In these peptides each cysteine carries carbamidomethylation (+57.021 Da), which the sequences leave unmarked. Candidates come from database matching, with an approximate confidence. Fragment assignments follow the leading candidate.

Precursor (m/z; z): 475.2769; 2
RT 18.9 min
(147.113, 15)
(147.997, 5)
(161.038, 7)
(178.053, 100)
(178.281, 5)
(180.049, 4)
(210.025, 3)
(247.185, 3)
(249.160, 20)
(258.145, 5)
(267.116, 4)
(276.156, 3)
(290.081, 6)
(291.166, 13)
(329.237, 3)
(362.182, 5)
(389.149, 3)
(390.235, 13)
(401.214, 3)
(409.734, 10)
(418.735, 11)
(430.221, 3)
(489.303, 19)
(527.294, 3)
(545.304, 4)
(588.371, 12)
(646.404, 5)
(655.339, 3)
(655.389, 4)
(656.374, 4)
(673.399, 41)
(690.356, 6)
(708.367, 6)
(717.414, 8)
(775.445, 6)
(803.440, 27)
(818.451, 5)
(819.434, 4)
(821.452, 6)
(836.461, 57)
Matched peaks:
147.113 → y1
276.156 → y2
673.399 → y6
836.461 → y7
418.735 → y7(2+)
803.440 → b7
258.145 → y2-H2O
655.389 → y6-H2O
656.374 → y6-NH3
818.451 → y7-H2O
819.434 → y7-NH3
249.160 → a2
775.445 → a7
Top hit: IYGRALEK, 98%
Calculated mass: 948.5393 Da
Backbone bonds with an ion: 4 of 7
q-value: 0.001
Protein: Mitochondrial import inner membrane translocase subunit Tim21 (TIMM21, Q9BVV7)
Measured neutral mass: 948.539 Da
Order taken from the database: G3-L6

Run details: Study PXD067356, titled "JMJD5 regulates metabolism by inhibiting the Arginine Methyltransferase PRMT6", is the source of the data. Species listed for the study: Homo sapiens and Mus musculus. The digestion used trypsin. The measurements used Orbitrap Fusion Lumos as the mass spectrometer and HCD for fragmentation.